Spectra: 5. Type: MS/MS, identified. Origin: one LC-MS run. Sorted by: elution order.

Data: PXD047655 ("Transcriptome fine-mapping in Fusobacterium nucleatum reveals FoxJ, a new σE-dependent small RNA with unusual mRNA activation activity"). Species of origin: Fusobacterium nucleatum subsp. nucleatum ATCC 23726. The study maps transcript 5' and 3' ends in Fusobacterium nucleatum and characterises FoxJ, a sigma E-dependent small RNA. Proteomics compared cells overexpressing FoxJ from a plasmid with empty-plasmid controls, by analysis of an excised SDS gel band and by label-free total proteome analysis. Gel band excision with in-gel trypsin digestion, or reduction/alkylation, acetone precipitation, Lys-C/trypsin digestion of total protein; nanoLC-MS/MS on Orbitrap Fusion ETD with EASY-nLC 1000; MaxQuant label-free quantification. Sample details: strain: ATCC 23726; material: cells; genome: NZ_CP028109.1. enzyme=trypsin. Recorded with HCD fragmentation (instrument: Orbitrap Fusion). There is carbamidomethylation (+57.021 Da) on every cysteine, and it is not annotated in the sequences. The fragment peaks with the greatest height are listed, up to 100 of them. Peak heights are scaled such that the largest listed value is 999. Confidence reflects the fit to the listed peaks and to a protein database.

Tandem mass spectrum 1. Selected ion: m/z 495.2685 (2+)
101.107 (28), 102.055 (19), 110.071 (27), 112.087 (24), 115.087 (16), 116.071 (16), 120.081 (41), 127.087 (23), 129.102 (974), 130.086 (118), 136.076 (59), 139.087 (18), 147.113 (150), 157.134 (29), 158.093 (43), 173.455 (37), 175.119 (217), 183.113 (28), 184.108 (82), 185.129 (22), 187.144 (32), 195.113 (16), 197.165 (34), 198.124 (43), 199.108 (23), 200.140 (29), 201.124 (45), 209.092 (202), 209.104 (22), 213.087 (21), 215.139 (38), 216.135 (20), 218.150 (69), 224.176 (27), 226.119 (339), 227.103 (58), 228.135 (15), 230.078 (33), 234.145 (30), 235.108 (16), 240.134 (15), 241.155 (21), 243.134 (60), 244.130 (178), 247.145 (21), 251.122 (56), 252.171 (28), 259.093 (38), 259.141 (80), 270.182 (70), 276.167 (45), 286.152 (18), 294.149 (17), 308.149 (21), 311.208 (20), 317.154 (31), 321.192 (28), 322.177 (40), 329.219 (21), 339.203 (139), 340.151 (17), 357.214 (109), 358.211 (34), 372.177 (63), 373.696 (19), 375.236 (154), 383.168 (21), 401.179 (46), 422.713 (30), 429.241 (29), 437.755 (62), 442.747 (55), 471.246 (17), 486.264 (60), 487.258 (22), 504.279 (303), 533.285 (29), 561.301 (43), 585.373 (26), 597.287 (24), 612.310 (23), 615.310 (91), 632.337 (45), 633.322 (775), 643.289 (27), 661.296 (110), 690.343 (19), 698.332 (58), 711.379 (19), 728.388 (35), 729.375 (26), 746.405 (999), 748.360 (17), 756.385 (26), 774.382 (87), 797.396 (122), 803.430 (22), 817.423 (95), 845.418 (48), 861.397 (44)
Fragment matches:
| m/z | ion |
|---|---|
| 175.119 | y1 +R |
| 276.167 | y2 +T |
| 375.236 | y3 +V |
| 504.279 | y4 +E |
| 633.322 | y5 +E |
| 746.405 | y6 +L |
| 437.755 | y7++ +K |
| 244.130 | b2 +DK |
| 357.214 | b3 +L |
| 158.093 | y1-NH3 |
| 259.141 | y2-NH3 |
| 358.211 | y3-NH3 |
| 487.258 | y4-NH3 |
| 729.375 | y6-NH3 |
| 429.241 | y7-NH3++ |
| 226.119 | b2-H2O |
| 227.103 | b2-NH3 |
| 339.203 | b3-H2O |
| 597.287 | b5-H2O |
| 216.135 | a2 |
| 329.219 | a3 |
| 183.113 | VT-H2O internal |
| 201.124 | VT internal |
| 215.139 | LE-CO internal |
| 243.134 | LE internal |
| 259.093 | EE internal |
| 372.177 | LEE internal |
| 471.246 | LEEV internal |
| 101.107 | imm. K |
| 102.055 | imm. E |
| 112.087 | imm. R-NH3 |
Possible identities:
1. DKLEEVTR: 0.99
Matched intensity: 51%
Bonds covered: 7 of 7
Neutral mass: 988.522 Da
Order not shown by the fragments: none
Probably co-isolated: EDRPYLAK, charge 2, m/z 496.26; its peaks: y1 147.113, y2 218.150, b3 401.179, b5 661.296, b6 774.382, b7 845.418

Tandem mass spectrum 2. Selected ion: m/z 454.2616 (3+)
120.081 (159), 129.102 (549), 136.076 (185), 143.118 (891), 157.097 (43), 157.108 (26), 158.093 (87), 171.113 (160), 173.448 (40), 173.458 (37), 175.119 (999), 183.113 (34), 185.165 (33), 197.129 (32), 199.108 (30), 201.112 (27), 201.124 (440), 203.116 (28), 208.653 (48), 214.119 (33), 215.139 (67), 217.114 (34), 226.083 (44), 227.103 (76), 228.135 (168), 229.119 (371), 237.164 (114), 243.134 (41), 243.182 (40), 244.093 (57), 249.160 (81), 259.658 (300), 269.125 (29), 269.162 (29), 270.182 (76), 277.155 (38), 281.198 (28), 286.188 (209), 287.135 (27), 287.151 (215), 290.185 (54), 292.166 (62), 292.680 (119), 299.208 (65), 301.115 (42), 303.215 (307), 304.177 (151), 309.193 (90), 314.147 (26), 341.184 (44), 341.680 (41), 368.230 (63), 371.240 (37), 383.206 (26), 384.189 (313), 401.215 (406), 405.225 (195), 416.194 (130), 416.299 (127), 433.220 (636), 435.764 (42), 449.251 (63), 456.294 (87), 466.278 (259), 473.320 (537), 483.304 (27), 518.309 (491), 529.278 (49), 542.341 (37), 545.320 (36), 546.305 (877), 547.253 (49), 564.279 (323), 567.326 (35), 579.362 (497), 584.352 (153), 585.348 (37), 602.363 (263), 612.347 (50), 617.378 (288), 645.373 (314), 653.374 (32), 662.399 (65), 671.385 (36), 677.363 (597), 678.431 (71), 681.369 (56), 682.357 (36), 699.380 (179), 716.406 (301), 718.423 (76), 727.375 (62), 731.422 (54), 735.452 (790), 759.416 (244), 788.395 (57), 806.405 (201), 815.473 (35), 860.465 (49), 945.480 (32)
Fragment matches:
| m/z | ion |
|---|---|
| 175.119 | y1 +R |
| 303.215 | y2 +K |
| 416.299 | y3 +L |
| 208.653 | y3++ |
| 473.320 | y4 +G |
| 237.164 | y4++ |
| 602.363 | y5 +E |
| 716.406 | y6 +N |
| 815.473 | y7 +V |
| 304.177 | b2 +FR |
| 433.220 | b3 +E |
| 217.114 | b3++ |
| 546.305 | b4 +L |
| 645.373 | b5 +V |
| 759.416 | b6 +N |
| 945.480 | b8 +EG |
| 157.108 | y1-H2O |
| 158.093 | y1-NH3 |
| 286.188 | y2-NH3 |
| 456.294 | y4-NH3 |
| 584.352 | y5-H2O |
| 292.680 | y5-H2O++ |
| 699.380 | y6-NH3 |
| 287.151 | b2-NH3 |
| 416.194 | b3-NH3 |
| 529.278 | b4-NH3 |
| 405.225 | a3 |
| 518.309 | a4 |
| 617.378 | a5 |
| 731.422 | a6 |
| 214.119 | VN internal |
| 215.139 | EL-CO internal |
| 226.083 | NE-H2O internal |
| 243.134 | EL internal |
| 244.093 | NE internal |
| 299.208 | GLK internal |
| 301.115 | NEG internal |
| 120.081 | imm. F |
Possible identities:
1. FRELVNEGLKR: 0.99
Matched intensity: 48%
Bonds covered: 9 of 10
Neutral mass: 1359.763 Da
Order not shown by the fragments: F1-R2
Probably co-isolated: GIGVLYKR, charge 2, m/z 453.28; its peaks: b2 171.113, b3 228.135, y3 466.278, y4 579.362, y5 678.431, y6 735.452

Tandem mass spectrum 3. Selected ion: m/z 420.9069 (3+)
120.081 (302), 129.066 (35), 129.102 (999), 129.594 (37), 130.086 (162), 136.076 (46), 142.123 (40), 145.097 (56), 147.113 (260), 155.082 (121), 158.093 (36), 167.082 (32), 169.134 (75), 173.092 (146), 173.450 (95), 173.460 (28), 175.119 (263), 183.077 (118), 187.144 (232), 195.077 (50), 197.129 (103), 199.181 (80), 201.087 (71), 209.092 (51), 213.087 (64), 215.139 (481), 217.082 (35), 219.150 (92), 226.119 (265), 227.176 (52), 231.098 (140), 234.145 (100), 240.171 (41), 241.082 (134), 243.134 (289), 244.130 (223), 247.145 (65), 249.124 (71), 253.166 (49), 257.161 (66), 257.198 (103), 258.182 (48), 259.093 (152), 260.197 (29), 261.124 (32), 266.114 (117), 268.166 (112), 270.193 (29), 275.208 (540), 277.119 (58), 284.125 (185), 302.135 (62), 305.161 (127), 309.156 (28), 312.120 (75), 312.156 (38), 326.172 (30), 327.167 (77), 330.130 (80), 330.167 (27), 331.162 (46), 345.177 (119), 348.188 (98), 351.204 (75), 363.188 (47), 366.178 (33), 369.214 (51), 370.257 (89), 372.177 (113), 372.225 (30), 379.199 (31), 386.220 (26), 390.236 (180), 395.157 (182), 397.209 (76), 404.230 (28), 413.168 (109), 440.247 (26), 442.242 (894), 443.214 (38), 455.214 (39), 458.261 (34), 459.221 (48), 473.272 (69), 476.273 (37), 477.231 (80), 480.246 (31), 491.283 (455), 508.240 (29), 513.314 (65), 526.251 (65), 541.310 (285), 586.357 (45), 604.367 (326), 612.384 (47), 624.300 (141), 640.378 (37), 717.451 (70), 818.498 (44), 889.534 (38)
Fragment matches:
| m/z | ion |
|---|---|
| 147.113 | y1 +K |
| 275.208 | y2 +K |
| 390.236 | y3 +D |
| 491.283 | y4 +T |
| 604.367 | y5 +I |
| 717.451 | y6 +I |
| 818.498 | y7 +T |
| 889.534 | y8 +A |
| 243.134 | b2 +LE |
| 372.177 | b3 +E |
| 443.214 | b4 +A |
| 129.102 | y1-H2O |
| 130.086 | y1-NH3 |
| 257.198 | y2-H2O |
| 258.182 | y2-NH3 |
| 129.594 | y2-NH3++ |
| 372.225 | y3-H2O |
| 473.272 | y4-H2O |
| 586.357 | y5-H2O |
| 526.251 | b5-H2O |
| 215.139 | a2 |
| 284.125 | EAT-H2O internal |
| 302.135 | EAT internal |
| 312.120 | EEA-H2O internal |
| 312.156 | ITD-H2O internal |
| 327.167 | TDK-H2O internal |
| 330.130 | EEA internal |
| 330.167 | ITD internal |
| 345.177 | TDK internal |
| 458.261 | ITDK internal |
Possible identities:
1. LEEATIITDKK: 0.99
Matched intensity: 43%
Bonds covered: 9 of 10
Neutral mass: 1259.699 Da
Order not shown by the fragments: L1-E2
Probably co-isolated: LRGDVVFENSK, charge 3, m/z 421.90; its peaks: y2 234.145, b2 270.193, y3 348.188, b4 442.242, y4 477.231, b5 541.310, y5 624.300, b6 640.378

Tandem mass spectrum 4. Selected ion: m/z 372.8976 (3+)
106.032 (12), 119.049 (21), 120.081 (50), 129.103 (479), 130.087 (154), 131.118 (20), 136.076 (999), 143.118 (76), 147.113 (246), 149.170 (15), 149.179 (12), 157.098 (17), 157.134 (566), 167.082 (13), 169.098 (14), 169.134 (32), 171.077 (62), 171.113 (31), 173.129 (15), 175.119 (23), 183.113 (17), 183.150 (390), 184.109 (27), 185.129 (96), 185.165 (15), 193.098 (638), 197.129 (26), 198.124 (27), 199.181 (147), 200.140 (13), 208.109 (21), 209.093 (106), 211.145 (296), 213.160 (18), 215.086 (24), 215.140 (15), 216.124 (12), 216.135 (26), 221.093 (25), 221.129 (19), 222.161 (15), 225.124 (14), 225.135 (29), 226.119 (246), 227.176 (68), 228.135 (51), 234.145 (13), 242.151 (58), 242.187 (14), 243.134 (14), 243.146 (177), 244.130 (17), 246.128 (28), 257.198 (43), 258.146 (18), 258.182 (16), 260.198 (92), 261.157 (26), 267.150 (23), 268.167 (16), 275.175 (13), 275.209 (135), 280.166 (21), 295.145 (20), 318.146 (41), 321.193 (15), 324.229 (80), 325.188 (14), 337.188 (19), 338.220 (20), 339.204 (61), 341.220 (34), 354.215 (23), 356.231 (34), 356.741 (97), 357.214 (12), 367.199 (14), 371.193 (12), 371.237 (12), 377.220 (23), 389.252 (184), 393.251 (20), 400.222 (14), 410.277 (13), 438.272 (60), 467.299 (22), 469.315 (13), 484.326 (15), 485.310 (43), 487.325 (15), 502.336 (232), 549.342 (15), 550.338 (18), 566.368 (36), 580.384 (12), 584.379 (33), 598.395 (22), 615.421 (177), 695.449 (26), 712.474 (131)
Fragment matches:
| m/z | ion |
|---|---|
| 147.113 | y1 +K |
| 275.209 | y2 +K |
| 389.252 | y3 +N |
| 502.336 | y4 +L |
| 615.421 | y5 +L |
| 712.474 | y6 +P |
| 356.741 | y6++ |
| 438.272 | y7++ +Y |
| 185.129 | b2 +AL |
| 242.151 | b3 +G |
| 129.103 | y1-H2O |
| 130.087 | y1-NH3 |
| 257.198 | y2-H2O |
| 258.182 | y2-NH3 |
| 484.326 | y4-H2O |
| 485.310 | y4-NH3 |
| 598.395 | y5-NH3 |
| 695.449 | y6-NH3 |
| 157.134 | a2 |
| 143.118 | LG-CO internal |
| 171.113 | LG internal |
| 183.150 | PL-CO internal |
| 193.098 | GY-CO internal |
| 199.181 | LL-CO internal |
| 200.140 | LN-CO internal |
| 211.145 | PL internal |
| 221.093 | GY internal |
| 227.176 | LL internal |
| 228.135 | LN internal |
| 243.146 | NK internal |
| 318.146 | GYP internal |
| 324.229 | PLL internal |
| 341.220 | LLN internal |
| 356.231 | LNK internal |
| 469.315 | LLNK internal |
| 566.368 | PLLNK internal |
| 136.076 | imm. Y |
Possible identities:
1. ALGYPLLNKK: 0.99
Matched intensity: 78%
Bonds covered: 8 of 9
Neutral mass: 1115.671 Da
Order not shown by the fragments: A1-L2

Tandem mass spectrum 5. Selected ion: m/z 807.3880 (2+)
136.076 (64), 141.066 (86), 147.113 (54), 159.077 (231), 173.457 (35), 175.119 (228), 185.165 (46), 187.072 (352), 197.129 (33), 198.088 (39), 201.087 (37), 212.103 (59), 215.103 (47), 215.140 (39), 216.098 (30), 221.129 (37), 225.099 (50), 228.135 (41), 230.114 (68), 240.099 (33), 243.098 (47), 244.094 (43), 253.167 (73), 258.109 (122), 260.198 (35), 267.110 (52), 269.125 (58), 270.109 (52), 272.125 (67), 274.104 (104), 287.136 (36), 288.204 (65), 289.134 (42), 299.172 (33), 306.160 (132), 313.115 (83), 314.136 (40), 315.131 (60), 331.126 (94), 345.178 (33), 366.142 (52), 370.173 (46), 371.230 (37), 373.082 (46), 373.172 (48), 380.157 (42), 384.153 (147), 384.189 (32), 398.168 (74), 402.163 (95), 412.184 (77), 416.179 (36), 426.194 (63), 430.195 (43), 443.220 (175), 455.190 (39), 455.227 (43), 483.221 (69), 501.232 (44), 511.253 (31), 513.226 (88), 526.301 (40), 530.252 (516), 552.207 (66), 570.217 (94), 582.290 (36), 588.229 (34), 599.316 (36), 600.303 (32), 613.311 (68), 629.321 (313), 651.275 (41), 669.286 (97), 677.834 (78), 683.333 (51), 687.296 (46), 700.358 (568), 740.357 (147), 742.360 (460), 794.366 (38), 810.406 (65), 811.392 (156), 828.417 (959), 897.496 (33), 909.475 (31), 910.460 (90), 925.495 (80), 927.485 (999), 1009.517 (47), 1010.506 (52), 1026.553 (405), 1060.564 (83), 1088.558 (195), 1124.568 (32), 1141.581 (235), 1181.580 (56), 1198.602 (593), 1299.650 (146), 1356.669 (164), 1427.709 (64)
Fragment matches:
| m/z | ion |
|---|---|
| 175.119 | y1 +R |
| 306.160 | y2 +M |
| 443.220 | y3 +H |
| 530.252 | y4 +S |
| 629.321 | y5 +V |
| 700.358 | y6 +A |
| 828.417 | y7 +Q |
| 927.485 | y8 +V |
| 1026.553 | y9 +V |
| 1141.581 | y10 +D |
| 1198.602 | y11 +G |
| 1299.650 | y12 +T |
| 1356.669 | y13 +G |
| 1427.709 | y14 +A |
| 187.072 | b2 +GE |
| 258.109 | b3 +A |
| 315.131 | b4 +G |
| 416.179 | b5 +T |
| 588.229 | b7 +GD |
| 687.296 | b8 +V |
| 289.134 | y2-NH3 |
| 426.194 | y3-NH3 |
| 513.226 | y4-NH3 |
| 683.333 | y6-NH3 |
| 810.406 | y7-H2O |
| 811.392 | y7-NH3 |
| 909.475 | y8-H2O |
| 910.460 | y8-NH3 |
| 1181.580 | y11-NH3 |
| 240.099 | b3-H2O |
| 398.168 | b5-H2O |
| 455.190 | b6-H2O |
| 570.217 | b7-H2O |
| 669.286 | b8-H2O |
| 159.077 | a2 |
| 230.114 | a3 |
| 287.136 | a4 |
| 198.088 | GTG-H2O internal |
| 201.087 | EA internal |
| 215.103 | DV internal |
| 216.098 | GTG internal |
| 225.099 | SH internal |
| 228.135 | VQ internal |
| 272.125 | GDV internal |
| 274.104 | TGD internal |
| 299.172 | VQA internal |
| 331.126 | GTGD internal |
| 373.172 | TGDV internal |
Possible identities:
1. GEAGTGDVVQAVSHMR: 0.99
Matched intensity: 70%
Bonds covered: 14 of 15
Neutral mass: 1612.761 Da
Order not shown by the fragments: G1-E2